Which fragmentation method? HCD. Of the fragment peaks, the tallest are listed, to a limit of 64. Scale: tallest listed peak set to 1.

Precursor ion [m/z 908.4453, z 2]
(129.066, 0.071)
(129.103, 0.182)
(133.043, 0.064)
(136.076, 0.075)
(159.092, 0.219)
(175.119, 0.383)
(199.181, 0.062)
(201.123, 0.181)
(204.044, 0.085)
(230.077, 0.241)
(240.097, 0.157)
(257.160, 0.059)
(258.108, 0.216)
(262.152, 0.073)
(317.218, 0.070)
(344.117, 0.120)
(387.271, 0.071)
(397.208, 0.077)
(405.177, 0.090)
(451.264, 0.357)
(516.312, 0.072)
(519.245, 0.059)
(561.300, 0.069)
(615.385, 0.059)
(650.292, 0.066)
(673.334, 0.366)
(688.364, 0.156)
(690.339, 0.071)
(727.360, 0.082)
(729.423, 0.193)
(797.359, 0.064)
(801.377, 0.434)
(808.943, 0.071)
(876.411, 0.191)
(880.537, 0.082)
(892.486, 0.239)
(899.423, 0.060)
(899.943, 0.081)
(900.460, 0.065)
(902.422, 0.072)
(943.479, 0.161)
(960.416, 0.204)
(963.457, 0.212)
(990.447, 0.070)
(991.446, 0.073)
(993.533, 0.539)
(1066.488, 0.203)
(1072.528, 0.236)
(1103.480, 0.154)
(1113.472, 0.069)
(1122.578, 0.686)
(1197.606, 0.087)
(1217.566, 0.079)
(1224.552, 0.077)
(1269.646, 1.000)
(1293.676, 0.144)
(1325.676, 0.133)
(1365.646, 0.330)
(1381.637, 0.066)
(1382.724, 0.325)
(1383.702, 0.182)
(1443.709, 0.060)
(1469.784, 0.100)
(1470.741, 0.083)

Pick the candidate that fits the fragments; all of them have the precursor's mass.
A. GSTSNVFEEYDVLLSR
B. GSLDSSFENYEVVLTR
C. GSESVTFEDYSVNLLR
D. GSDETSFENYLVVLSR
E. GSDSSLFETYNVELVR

Option E.

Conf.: secure, 99%
Assignments:
1269.646 → y10
1122.578 → y9
993.533 → y8
175.119 → y1
1382.724 → y11
892.486 → y7
729.423 → y6
136.076 → imm. Y
516.312 → y4
387.271 → y3
899.423 → prec-H2O(2+)
257.160 → y2-NH3
615.385 → y5